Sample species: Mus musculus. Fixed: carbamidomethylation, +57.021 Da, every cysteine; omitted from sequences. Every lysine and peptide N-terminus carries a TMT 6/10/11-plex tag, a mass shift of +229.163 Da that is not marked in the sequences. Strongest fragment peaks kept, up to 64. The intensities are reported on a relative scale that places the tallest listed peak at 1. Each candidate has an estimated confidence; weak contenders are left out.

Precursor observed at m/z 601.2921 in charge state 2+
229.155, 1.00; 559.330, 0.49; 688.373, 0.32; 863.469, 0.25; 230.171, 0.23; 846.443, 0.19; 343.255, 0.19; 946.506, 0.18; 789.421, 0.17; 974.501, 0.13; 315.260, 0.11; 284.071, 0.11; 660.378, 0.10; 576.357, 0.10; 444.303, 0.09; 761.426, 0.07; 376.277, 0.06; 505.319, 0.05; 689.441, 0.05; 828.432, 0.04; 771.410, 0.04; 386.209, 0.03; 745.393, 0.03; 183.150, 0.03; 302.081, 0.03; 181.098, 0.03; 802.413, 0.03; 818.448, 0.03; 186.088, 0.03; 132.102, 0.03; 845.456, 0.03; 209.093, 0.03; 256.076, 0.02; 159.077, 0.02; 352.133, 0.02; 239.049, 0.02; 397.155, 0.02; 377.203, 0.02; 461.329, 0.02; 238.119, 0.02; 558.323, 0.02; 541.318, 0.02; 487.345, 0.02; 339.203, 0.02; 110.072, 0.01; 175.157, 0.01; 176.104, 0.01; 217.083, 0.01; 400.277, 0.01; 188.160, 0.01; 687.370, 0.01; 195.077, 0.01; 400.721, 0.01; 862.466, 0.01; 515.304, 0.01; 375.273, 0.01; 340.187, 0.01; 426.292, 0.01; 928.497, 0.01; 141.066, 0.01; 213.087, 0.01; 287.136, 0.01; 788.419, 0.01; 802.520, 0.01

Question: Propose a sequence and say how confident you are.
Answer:
1. LTDTEAS[Phospho]R | 0.90

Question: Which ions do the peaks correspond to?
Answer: 230.171 -> intact tag, 315.260 -> a1, 343.255 -> b1, 426.292 -> b2-H2O, 444.303 -> b2, 541.318 -> b3-H2O, 559.330 -> b3, 660.378 -> b4, 761.426 -> a5, 771.410 -> b5-H2O, 789.421 -> b5

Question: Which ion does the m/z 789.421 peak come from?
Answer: m/z 789.421 is identified as b5, representing the first 5 residues (LTDTE), charge 1+.

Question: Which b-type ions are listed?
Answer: b1, b2, b3, b4 and b5.

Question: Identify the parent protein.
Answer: Neurotrophin receptor-interacting factor 1 (Nrif1, Q923B3), residues 151 to 158 (other genes whose proteins hold it: 1).